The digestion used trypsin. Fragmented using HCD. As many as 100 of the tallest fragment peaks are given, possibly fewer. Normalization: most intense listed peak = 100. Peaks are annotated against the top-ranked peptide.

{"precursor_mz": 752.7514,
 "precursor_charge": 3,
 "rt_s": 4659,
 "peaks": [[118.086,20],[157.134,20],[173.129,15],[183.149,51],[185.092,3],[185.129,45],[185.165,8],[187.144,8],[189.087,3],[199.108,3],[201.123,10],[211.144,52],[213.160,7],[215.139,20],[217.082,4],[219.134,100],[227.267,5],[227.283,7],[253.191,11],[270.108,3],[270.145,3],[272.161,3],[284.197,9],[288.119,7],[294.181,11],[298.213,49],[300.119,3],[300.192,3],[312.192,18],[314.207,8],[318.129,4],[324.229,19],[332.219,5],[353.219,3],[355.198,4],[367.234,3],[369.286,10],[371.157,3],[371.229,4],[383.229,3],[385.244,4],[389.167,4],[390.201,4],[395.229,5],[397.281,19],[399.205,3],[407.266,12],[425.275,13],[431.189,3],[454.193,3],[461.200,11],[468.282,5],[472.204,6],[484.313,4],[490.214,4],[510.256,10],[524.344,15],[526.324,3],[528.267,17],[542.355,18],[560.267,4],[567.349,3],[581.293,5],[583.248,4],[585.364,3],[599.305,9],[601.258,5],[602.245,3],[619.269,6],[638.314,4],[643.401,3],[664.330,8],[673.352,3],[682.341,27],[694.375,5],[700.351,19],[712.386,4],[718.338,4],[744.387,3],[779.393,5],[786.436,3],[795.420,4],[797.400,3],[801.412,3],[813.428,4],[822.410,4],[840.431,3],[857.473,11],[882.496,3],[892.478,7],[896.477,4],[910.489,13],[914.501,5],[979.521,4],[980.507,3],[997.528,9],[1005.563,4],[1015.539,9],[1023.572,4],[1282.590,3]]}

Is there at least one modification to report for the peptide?
None to report.

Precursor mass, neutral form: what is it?
Neutral mass: 2255.232 Da; formula: (m/z − 1.00728) × 3.

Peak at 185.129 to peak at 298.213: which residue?
The step is 113.084; leucine or isoleucine (L/I) has residue mass 113.084 and matches it.

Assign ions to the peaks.
118.086,y1+
219.134,y2+
332.219,y3+
542.355,y5+
643.401,y6+
185.129,b2+
298.213,b3+
397.281,b4+
484.313,b5+
585.364,b6+
786.436,b8+
857.473,b9+
914.501,b10+
1015.539,b11+
201.123,y2-H2O+
314.207,y3-H2O+
524.344,y5-H2O+
567.349,b6-H2O+
896.477,b10-H2O+
997.528,b11-H2O+
157.134,a2+
369.286,a4+
270.108,internal-TDA-H2O
270.145,internal-ATP
284.197,internal-AIV
288.119,internal-TDA
294.181,internal-TPL-H2O
300.119,internal-TTD-H2O
300.192,internal-IVS
312.192,internal-TPL
318.129,internal-TTD
324.229,internal-PLL
371.229,internal-AIVS
383.229,internal-ATPL
389.167,internal-TTDA
425.275,internal-TPLL
528.267,internal-PLTTD
599.305,internal-PLTTDA

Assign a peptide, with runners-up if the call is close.
LAIVSTSNAGTPLTTDATPLLTV - near certain

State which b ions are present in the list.
b2, b3, b4, b5, b6, b8, b9, b10 and b11.

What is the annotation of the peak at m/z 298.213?
The identity of the m/z 298.213 peak is b3+: the first 3 residues (LAI), charge 1+.

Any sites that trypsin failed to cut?
Zero missed sites.